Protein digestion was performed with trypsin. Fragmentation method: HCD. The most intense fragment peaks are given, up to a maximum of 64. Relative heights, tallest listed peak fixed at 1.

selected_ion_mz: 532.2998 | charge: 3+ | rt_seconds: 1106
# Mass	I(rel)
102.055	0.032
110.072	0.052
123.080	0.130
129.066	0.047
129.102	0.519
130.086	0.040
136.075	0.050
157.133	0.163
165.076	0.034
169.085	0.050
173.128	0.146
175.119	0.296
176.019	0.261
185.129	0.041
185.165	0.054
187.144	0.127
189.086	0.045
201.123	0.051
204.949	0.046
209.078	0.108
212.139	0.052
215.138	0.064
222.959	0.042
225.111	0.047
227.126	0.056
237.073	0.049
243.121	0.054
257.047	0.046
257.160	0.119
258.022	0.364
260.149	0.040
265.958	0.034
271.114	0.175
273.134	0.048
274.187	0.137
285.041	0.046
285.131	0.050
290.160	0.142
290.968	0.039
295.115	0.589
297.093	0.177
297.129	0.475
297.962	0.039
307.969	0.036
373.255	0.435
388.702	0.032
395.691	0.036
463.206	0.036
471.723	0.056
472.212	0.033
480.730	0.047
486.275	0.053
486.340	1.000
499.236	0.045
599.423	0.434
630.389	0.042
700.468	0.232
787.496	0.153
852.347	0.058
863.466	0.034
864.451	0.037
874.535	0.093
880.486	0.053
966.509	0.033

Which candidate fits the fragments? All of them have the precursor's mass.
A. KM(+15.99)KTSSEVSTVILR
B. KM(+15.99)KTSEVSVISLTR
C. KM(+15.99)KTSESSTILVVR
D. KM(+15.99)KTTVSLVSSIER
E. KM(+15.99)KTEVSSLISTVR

Candidate C: KM(+15.99)KTSESSTILVVR. Per candidate, the matched b and y ions number 2 for A, 2 for B, 8 for C, 1 for D and 2 for E.

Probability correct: 99%
Annotated peaks: 102.055: imm E; 175.119: y1; 212.139: b2-CH4SO; 257.160: y2-NH3; 274.187: y2; 373.255: y3; 395.691: b7-H2O++; 486.340: y4; 599.423: y5; 700.468: y6; 787.496: y7; 874.535: y8